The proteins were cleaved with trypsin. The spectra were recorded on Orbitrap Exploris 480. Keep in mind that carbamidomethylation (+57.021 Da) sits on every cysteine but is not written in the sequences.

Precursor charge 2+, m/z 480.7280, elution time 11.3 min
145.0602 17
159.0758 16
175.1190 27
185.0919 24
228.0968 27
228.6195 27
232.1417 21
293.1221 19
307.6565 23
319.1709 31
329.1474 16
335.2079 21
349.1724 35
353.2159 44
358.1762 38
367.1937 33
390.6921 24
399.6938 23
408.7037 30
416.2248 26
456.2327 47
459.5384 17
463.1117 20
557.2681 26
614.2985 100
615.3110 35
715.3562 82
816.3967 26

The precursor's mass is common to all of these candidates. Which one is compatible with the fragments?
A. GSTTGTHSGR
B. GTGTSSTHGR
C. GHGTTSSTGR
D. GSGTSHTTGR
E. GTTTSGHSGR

GSTTGTHSGR, candidate A. Ion types: b and y; matched: 12 for A, 4 for B, 2 for C, 5 for D and 5 for E.

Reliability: 99%
Assigned peaks:
y1 +R 175.1190
y2 +G 232.1417
y3 +S 319.1709
y4 +H 456.2327
y5 +T 557.2681
y6 +G 614.2985
y6++ 307.6565
y7 +T 715.3562
y7++ 358.1762
y8 +T 816.3967
y8++ 408.7037
b2 +GS 145.0602
y7-H2O++ 349.1724
y8-H2O++ 399.6938
b3-H2O 228.0968
b4-H2O 329.1474
TG internal 159.0758